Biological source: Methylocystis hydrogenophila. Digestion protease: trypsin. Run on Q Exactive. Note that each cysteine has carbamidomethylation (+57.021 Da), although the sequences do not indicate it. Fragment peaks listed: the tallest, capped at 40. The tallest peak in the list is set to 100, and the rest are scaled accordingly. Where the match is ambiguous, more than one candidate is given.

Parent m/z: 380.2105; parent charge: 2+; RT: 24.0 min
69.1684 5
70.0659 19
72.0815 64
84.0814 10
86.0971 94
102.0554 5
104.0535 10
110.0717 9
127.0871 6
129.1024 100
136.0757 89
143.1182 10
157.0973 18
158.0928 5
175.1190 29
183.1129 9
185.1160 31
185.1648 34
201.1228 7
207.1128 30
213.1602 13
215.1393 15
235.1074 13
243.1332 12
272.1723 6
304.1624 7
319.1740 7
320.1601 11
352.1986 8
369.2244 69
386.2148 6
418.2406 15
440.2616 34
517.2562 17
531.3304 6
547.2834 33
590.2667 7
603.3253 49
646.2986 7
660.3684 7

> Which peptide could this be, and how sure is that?
GVYAPPR
ID confidence: almost certain, 99%

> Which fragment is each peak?
175.1190: y1, 272.1723: y2, 369.2244: y3, 440.2616: y4, 603.3253: y5, 157.0973: b2, 320.1601: b3, 158.0928: y1-NH3, 352.1986: y3-NH3, 129.1024: a2, 207.1128: int. YA-CO, 235.1074: int. YA, 70.0659: P immonium, 72.0815: V immonium, 136.0757: Y immonium
Another precursor seems to contribute: VLEVSGR [z=2] - 213.1602: b2, 319.1740: y3, 418.2406: y4, 547.2834: y5, 660.3684: y6